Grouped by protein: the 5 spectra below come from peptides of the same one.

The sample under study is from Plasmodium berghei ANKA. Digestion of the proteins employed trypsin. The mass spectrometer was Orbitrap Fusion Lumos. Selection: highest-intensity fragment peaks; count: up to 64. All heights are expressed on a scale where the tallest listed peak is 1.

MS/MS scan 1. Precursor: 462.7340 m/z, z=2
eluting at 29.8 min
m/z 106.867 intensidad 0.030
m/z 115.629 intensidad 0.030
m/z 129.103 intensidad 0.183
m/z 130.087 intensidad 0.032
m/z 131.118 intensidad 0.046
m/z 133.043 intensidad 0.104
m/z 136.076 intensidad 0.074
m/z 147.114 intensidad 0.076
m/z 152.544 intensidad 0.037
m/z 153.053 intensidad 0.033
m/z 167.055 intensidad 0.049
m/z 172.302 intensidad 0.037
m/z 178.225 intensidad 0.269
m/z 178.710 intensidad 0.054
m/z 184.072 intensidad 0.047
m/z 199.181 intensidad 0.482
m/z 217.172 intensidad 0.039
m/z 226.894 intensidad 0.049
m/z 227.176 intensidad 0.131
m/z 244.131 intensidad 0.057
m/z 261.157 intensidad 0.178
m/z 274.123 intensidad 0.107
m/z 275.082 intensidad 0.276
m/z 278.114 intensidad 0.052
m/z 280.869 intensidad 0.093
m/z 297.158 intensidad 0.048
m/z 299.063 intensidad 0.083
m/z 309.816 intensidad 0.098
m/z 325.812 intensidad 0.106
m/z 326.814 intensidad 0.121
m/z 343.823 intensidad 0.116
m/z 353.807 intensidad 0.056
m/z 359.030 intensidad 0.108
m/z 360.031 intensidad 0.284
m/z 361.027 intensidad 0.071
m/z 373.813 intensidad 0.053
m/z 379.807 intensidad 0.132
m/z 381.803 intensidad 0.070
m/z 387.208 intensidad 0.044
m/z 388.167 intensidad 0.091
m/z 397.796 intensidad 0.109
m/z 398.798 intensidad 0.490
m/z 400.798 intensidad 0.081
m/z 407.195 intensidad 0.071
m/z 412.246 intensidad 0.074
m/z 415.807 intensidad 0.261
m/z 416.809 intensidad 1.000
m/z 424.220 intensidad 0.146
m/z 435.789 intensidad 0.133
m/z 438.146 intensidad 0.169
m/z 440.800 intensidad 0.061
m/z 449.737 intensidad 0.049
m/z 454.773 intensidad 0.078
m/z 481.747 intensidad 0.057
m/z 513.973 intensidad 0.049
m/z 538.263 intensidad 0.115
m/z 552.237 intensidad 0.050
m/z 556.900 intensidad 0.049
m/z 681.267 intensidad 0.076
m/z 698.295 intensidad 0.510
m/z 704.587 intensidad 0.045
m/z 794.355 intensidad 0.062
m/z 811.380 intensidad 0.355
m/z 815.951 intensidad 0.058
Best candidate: ILC[Carbamidomethyl]NYNK, 99%
Peaks accounted for: y1-H2O 129.10 | y1-NH3 130.09 | imm C(cam) 133.04 | imm Y 136.08 | y1 147.11 | a2 199.18 | b2 227.18 | y2-NH3 244.13 | y2 261.16 | b3 387.21 | internal LC[Carbamidomethyl]N 388.17 | y3-NH3 407.20 | y3 424.22 | internal C[Carbamidomethyl]NY 438.15 | y4 538.26 | y5-NH3 681.27 | y5 698.30 | y6-NH3 794.36 | y6 811.38

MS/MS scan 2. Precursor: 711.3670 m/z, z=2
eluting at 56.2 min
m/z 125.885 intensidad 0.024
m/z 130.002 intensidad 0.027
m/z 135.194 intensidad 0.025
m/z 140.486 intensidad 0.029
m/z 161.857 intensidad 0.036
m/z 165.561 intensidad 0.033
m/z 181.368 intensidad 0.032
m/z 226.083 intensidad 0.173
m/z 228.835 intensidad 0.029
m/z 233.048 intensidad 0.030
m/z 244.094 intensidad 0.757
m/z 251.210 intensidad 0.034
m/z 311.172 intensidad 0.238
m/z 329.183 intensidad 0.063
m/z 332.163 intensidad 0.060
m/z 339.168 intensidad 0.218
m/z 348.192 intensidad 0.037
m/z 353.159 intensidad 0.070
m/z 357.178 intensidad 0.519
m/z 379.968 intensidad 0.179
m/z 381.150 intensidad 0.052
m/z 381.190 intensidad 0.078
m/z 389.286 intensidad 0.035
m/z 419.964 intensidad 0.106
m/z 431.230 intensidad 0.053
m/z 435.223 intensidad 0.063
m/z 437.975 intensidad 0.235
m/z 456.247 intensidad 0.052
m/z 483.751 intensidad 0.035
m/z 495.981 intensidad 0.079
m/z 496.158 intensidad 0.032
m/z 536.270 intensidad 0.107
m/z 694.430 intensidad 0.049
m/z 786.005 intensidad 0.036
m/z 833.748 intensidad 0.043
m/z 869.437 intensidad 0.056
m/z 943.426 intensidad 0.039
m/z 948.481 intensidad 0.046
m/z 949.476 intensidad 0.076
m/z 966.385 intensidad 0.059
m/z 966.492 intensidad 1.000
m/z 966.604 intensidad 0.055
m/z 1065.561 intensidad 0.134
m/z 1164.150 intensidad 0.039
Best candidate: ENIVPSFVTSNSK, 99%
Peaks accounted for: b2-H2O 226.08 | b2 244.09 | a3 329.18 | internal PSF 332.16 | b3-H2O 339.17 | y3 348.19 | b3 357.18 | internal VPSF 431.23 | y4 435.22 | b4 456.25 | y9 2+ 483.75 | y5 536.27 | y8 869.44 | y9-H2O 948.48 | y9 966.49 | y10 1065.56

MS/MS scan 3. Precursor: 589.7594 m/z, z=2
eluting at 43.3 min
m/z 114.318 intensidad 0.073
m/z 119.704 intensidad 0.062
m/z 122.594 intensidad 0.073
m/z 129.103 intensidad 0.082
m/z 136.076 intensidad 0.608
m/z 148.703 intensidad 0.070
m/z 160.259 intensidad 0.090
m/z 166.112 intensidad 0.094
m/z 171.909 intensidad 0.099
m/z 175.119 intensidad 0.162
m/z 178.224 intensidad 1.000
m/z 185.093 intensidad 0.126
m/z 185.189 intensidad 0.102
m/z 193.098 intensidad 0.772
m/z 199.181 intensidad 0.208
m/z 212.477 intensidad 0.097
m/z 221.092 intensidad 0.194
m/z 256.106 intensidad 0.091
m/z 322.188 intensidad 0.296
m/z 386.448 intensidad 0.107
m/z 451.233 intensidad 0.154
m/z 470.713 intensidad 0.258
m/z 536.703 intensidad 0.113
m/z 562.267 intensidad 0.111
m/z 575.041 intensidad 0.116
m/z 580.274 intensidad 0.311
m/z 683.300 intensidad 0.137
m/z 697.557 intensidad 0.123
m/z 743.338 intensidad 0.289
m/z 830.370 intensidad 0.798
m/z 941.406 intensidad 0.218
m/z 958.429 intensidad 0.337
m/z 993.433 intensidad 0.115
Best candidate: GYQSYEEFR, 99%
Peaks accounted for: imm Y 136.08 | y1 175.12 | a2 193.10 | b2 221.09 | y2 322.19 | y3 451.23 | y7-H2O 2+ 470.71 | y4-H2O 562.27 | y4 580.27 | y5 743.34 | y6 830.37 | y7-NH3 941.41 | y7 958.43

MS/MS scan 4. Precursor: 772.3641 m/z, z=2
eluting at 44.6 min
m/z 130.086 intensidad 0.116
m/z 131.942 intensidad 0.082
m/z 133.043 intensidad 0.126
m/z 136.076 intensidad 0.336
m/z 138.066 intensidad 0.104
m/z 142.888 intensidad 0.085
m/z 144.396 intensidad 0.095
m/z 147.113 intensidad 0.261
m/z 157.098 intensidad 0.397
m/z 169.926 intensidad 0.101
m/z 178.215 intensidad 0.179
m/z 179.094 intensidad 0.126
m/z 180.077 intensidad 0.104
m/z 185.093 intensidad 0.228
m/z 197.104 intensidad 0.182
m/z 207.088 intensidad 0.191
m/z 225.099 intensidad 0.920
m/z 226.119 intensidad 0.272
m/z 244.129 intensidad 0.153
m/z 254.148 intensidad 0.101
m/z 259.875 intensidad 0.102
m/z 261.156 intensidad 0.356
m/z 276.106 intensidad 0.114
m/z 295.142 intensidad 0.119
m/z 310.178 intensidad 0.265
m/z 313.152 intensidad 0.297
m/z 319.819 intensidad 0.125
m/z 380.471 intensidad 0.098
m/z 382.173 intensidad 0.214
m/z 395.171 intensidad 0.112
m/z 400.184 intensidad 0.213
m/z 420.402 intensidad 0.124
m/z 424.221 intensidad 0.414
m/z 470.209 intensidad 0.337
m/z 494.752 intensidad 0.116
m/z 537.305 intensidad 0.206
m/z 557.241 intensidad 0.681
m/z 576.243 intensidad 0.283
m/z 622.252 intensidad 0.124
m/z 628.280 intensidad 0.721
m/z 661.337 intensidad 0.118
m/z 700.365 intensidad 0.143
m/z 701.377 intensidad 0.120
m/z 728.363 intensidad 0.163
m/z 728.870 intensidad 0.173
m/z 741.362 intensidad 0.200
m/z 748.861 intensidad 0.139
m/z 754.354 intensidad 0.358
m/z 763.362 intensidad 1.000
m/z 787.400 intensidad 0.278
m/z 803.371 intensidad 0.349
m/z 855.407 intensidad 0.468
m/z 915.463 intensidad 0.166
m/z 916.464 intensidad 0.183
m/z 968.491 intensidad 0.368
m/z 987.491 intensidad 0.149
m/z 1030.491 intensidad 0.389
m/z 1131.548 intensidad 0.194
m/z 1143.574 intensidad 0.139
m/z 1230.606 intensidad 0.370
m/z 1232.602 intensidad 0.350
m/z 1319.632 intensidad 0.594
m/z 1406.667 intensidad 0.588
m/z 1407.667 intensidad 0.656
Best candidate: HSSTYINIASC[Carbamidomethyl]YK, 99%
Peaks accounted for: y1-NH3 130.09 | imm C(cam) 133.04 | imm Y 136.08 | y1 147.11 | a2 197.10 | b2-H2O 207.09 | b2 225.10 | y2 310.18 | b4-H2O 395.17 | y3 470.21 | y4 557.24 | b5 576.24 | y5 628.28 | y6 741.36 | precursor-H2O 2+ 763.36 | b7 803.37 | y7 855.41 | y8 968.49 | b9 987.49 | y9 1131.55 | y10 1232.60 | y11 1319.63 | y12 1406.67 | y12 M+1 1407.67

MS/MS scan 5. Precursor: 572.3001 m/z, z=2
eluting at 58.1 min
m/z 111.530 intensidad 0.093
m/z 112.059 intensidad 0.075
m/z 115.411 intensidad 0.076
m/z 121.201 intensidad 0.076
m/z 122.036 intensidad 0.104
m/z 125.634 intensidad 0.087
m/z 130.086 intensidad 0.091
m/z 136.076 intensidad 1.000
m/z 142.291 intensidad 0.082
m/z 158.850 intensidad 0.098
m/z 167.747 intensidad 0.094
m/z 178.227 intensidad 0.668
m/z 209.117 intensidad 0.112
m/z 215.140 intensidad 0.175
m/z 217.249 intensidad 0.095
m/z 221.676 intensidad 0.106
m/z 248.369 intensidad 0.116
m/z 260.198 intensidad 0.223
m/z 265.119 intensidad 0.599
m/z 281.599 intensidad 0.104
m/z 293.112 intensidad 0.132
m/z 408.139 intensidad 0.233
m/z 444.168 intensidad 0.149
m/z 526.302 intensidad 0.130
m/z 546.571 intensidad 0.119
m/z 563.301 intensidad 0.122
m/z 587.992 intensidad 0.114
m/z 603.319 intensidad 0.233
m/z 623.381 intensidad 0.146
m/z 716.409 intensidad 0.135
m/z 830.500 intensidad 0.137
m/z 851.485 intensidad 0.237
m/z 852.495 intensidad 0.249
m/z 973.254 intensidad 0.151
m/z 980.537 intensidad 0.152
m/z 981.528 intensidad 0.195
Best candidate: YEDIYTVLK, 99%
Peaks accounted for: y1-NH3 130.09 | imm Y 136.08 | y2 260.20 | a2 265.12 | b2 293.11 | b3 408.14 | precursor-H2O 2+ 563.30 | y5 623.38 | y7 851.49 | y7 M+1 852.50 | y8 980.54

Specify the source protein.
Uncharacterized protein (PBANKA_1120100, A0A509AKU7).

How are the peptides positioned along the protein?
ENIVPSFVTSNSK (47-59), YEDIYTVLK (319-327), GYQSYEEFR (367-375), HSSTYINIASCYK (676-688), ILCNYNK (689-695).

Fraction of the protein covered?
51 of 1292 amino acid residues (4%).